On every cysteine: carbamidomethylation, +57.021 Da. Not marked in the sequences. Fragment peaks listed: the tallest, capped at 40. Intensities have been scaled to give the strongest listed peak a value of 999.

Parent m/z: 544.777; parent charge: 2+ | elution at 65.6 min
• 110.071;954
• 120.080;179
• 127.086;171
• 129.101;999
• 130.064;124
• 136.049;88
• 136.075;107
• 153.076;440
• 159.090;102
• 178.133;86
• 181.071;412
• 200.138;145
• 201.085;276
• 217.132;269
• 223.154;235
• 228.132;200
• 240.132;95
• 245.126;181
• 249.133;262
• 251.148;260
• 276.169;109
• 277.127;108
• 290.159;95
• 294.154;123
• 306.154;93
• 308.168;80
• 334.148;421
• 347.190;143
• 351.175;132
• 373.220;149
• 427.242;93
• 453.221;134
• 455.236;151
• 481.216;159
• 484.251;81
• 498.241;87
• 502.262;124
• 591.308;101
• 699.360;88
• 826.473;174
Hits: {"(carb)-HLGFPFKEA": "90%"}
Modifications: carbamylation on the N-terminus | Formula: C52H73N13O13 | Calculated mass: 1087.5451 Da | Bond coverage: 5 of 8 | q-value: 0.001 | From protein: Large ribosomal subunit protein uL5 (rplE, Q9L0C8) | Protein positions: 177-185 | Organism: Streptomyces coelicolor | Neutral mass: 1087.539 Da | Stretches of unproven order: P5-F6, K7-A9
Fragment ions: immonium H 110.071, immonium F 120.080, a1 153.076, b1 181.071, y2-H2O 201.085, b2 294.154, y3 347.190, b3 351.175, internal PFK 373.220, b4 498.241, internal PFKE 502.262, y5 591.308

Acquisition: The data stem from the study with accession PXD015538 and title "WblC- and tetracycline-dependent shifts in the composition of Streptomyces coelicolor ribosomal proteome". Organism of origin: Streptomyces coelicolor A3(2). Recorded for this sample: strain: A3(2); material: 70S ribosome fraction; genotype: wild type; treatment: untreated. Digestion was done with trypsin. The fragmentation method was HCD, and the measurements were made on Q Exactive.